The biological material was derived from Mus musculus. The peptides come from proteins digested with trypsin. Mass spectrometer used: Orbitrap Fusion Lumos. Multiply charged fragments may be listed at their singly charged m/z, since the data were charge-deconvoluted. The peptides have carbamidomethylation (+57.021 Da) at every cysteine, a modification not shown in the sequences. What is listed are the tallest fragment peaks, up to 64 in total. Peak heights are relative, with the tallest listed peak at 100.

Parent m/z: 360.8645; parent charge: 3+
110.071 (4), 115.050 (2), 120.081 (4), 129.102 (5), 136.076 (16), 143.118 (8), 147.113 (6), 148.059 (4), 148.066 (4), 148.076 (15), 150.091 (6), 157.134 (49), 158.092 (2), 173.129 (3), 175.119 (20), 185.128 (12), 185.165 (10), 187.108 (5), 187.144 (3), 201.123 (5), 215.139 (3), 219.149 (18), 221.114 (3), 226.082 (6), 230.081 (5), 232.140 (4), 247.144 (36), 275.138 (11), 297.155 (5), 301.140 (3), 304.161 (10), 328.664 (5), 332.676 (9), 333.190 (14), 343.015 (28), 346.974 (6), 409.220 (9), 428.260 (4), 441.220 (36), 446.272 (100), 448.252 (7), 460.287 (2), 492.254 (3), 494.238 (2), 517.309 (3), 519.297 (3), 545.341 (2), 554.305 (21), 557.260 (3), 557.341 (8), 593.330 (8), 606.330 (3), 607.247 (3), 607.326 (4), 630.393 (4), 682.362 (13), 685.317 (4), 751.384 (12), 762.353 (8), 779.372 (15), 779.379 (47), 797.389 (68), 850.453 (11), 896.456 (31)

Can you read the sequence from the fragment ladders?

The neutral mass of the precursor (m/z 360.8645, 3+) is 1079.572 Da.

y series | from C-terminus | start H2O + H+ (19.018):
y1 175.119: +156.101 = R
y2 304.161: +129.042 = E
y3 441.220: +137.059 = H
y4 554.305: +113.085 = L/I
y5 682.362: +128.057 = Q
y6 797.389: +115.027 = maybe D
y7 896.456: +99.067 = V
Intact peptide (MH+) less the final y ion: 184.12 = perhaps A + L/I (order unknown)

Result: [gap 184.12]V[gap 115.027]QLHER, incomplete where a mass is shown. Leu and Ile weigh the same, so both are written L.

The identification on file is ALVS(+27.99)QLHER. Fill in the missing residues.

Gap 184.12 -> AL (184.121)
Gap 115.027 -> S(+27.99) (115.027)
Calculated mass 1079.572 Da; observed 1079.572 Da.

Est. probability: 0.90
Fragment annotation: {"110.071": "imm. H", "157.134": "a2", "158.092": "y1-NH3", "175.119": "y1", "185.128": "b2", "221.114": "y3(2+)", "304.161": "y2", "332.676": "y5-H2O(2+)", "441.220": "y3", "494.238": "int(S(+27.99)QLH)", "554.305": "y4", "682.362": "y5", "779.379": "y6-H2O", "797.389": "y6", "896.456": "y7"}